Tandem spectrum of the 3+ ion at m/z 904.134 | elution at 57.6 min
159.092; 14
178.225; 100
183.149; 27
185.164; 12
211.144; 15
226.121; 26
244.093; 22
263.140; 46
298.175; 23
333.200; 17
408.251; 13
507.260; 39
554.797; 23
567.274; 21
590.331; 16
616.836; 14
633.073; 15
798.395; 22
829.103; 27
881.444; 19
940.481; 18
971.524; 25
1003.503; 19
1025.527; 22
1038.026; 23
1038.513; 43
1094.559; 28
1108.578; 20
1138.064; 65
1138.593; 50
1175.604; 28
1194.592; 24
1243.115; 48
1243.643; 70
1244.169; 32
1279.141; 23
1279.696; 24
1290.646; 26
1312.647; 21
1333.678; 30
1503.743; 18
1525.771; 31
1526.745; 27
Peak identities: {"y4": 507.26, "y11": 1175.60, "y12 +D": 1290.65, "y14 +NV": 1503.74, "y19 2+": 1038.03, "y20 2+ +L": 1094.56, "y21 2+ +S": 1138.06, "y22 2+ +L": 1194.59, "y23 2+ +P": 1243.12, "y23 3+": 829.10, "b3 +GPA": 226.12, "b10": 971.52, "b11 +H": 1108.58, "b11 2+": 554.80, "internal PLS": 298.18, "immonium W": 159.09}
Candidate peptides:
#1 GPAPLSLALEHVNVDGDGNVLLSSWK, carrying a sodium ion in place of a proton (+21.982 Da) at an undetermined site | 40%

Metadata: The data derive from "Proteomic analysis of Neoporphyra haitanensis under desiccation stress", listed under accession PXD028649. The sample under study is from Pyropia haitanensis. Sample details: material: thalli; treatment: desiccation to 5% relative water content. Protease used: trypsin. Spectra were recorded on Orbitrap Fusion Lumos using HCD fragmentation.